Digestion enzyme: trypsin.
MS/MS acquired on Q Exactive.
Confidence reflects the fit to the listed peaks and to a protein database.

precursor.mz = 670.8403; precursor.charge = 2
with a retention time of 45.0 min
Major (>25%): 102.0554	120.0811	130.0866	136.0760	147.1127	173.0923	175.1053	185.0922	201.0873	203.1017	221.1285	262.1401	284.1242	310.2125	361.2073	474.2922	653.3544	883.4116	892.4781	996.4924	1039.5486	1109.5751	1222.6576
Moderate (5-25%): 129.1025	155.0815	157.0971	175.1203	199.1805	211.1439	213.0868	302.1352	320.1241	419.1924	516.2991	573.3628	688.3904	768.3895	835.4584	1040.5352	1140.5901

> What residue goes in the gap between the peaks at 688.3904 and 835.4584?
Gap of 147.0680 observed, consistent with residue mass 147.0684 for phenylalanine (F).

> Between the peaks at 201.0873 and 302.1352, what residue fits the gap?
Gap: 101.0479 | Match: threonine (T) | Residue mass: 101.0477

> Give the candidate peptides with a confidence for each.
* AETFGFDVIVDK - secure, 99%

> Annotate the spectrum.
- 147.1127: y1
- 262.1401: y2
- 361.2073: y3
- 474.2922: y4
- 573.3628: y5
- 688.3904: y6
- 835.4584: y7
- 892.4781: y8
- 1039.5486: y9
- 1140.5901: y10
- 201.0873: b2
- 302.1352: b3
- 129.1025: y1-H2O
- 130.0866: y1-NH3
- 284.1242: b3-H2O
- 173.0923: a2
- 320.1241: internal GFD
- 419.1924: internal GFDV
- 102.0554: E immonium
- 120.0811: F immonium

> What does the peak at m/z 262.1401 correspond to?
The annotation at m/z 262.1401 is y2, which stands for the last 2 residues (DK), charge 1+.

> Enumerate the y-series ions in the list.
y1, y2, y3, y4, y5, y6, y7, y8, y9 and y10.

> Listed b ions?
b2 and b3.